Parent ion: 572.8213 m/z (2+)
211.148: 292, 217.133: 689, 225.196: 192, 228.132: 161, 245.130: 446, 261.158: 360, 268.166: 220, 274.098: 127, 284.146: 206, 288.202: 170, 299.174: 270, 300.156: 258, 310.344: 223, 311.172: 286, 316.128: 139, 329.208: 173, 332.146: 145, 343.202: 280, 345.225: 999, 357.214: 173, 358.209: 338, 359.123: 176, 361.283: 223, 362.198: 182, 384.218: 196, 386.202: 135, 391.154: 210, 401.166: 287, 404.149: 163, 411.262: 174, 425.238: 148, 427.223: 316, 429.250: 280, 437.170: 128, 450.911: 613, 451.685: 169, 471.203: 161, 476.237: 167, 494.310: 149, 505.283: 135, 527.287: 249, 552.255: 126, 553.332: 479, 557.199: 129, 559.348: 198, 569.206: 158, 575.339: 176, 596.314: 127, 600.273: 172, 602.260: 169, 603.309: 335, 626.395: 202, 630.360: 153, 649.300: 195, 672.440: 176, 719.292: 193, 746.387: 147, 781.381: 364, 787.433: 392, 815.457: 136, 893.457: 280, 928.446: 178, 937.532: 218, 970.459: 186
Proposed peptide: (+26)-FALALGGLDNK
How sure: 0.85
Other candidates: nothing close
Modifications: an acetaldehyde adduct on the N-terminus
Theoretical neutral mass: 1143.6288 Da
Matched intensity: 19%
Cleavages seen: 5 of 10
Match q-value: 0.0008
Precursor neutral mass: 1143.628 Da
Order taken from the database: F1-A2, G6-D9, N10-K11
Explained peaks:
a(2) 217.133
b(2) 245.130
y(8) 787.433
y(2) 261.158
b(3) 358.209
y(6) 603.309
b(4) 429.250

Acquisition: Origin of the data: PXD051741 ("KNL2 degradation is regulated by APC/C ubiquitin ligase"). The sample analysed here came from Arabidopsis thaliana. Sample conditions: extract: IgG bead affinity purification, in-gel tryptic digest. Proteolysis was carried out with trypsin. Analysis was carried out on maXis.